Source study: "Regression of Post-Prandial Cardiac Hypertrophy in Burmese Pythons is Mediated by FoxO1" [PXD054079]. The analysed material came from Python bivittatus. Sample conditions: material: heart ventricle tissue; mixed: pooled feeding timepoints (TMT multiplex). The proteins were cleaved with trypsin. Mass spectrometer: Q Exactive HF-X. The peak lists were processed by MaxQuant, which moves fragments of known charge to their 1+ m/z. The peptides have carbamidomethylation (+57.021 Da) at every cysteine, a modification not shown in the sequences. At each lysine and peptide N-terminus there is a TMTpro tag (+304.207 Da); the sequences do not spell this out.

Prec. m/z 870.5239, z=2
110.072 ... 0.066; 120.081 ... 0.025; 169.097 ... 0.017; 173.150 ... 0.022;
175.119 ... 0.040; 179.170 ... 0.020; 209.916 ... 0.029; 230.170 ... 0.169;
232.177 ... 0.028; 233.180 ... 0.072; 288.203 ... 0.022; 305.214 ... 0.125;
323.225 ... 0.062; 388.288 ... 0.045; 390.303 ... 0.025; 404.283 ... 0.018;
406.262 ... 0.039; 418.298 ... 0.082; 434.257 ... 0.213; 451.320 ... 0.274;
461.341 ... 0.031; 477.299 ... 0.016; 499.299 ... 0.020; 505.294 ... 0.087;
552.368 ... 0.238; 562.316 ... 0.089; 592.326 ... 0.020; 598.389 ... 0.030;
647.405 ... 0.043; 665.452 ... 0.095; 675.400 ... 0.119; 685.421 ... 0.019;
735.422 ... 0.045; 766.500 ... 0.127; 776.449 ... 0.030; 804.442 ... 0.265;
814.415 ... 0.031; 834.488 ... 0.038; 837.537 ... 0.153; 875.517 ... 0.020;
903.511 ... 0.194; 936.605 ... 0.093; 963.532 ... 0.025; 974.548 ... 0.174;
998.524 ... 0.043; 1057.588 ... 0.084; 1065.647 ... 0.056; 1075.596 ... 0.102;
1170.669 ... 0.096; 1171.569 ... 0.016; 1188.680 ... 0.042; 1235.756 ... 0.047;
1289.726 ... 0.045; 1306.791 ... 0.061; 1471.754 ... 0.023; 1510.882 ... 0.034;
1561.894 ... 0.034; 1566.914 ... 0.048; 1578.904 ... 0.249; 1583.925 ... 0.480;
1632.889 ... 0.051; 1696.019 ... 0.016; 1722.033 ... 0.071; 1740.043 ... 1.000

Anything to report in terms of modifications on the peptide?
No, none.

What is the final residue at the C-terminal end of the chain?
Lysine [K].

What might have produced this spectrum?
1. EAGLEVATITK (high, 99%)

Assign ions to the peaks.
y1 = 451.320, y2 = 552.368, y3 = 665.452, y4 = 766.500, y5 = 837.537, y6 = 936.605, y7 = 1065.647, y9 = 1235.756, y10 = 1306.791, b1 = 434.257, b2 = 505.294, b3 = 562.316, b4 = 675.400, b5 = 804.442, b6 = 903.511, b7 = 974.548, b8 = 1075.596, b9 = 1188.680, b10 = 1289.726, b8-H2O = 1057.588, b9-H2O = 1170.669, a1 = 406.262, a2 = 477.299, a4 = 647.405, a5 = 776.449, a6 = 875.517, p = 1740.043, cleaved tag = 305.214

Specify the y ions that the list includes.
y1, y2, y3, y4, y5, y6, y7, y9 and y10.

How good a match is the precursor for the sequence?
The calculated m/z equals 870.5236; accordingly, the error equals +0.4 ppm.

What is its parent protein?
Nuclear pore complex protein (NUP107, A0A9F2KUB7), residues 618 to 628.

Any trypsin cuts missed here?
The peptide contains none.